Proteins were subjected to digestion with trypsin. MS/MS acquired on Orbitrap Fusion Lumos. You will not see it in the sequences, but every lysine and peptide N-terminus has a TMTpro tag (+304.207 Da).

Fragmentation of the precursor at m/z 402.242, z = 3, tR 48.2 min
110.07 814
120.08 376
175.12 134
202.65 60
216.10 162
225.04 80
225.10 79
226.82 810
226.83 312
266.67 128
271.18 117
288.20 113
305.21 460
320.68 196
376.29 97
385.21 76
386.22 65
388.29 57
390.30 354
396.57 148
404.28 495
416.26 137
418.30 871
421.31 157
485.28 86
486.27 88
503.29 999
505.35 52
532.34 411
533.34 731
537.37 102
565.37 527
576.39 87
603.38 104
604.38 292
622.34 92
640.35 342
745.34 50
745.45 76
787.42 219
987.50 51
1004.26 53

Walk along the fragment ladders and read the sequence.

Precursor neutral mass is 1203.704 Da (m/z 402.242, charge state 3+).

y ladder as read from the C-terminus, with water plus a proton (19.018) as the base:
y1 175.12: +156.10 = R
y2 288.20: +113.08 = L/I
y3 416.26: +128.06 = Q
y4 503.29: +87.03 = S
y5 640.35: +137.06 = H
y6 787.42: +147.07 = F
Intact peptide (MH+) less the final y ion: 417.29 = L/I with the terminal +304.21

Here is the b series, read from the N-terminus and starting from a proton (1.007):
b1 418.30: +417.29 = L/I with the terminal +304.21
b2 565.37: +147.07 = F

The peptide that matches is IFHSQIR, with a calculated mass of 1203.705 Da. These steps cannot tell L from I.

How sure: 99%
Identified fragments: 503.29 is y4, 418.30 is b1, 110.07 is imm(H), 565.37 is b2, 305.21 is cleaved tag, 120.08 is imm(F), 390.30 is a1, 640.35 is y5, 787.42 is y6, 320.68 is y5^2, 216.10 is internal-SQ, 416.26 is y3, 175.12 is y1, 271.18 is y2-NH3, 288.20 is y2, 537.37 is a2, 622.34 is y5-H2O, 486.27 is y4-NH3, 485.28 is y4-H2O, 225.10 is internal-HS, 385.21 is y6-H2O^2, 386.22 is b4-H2O^2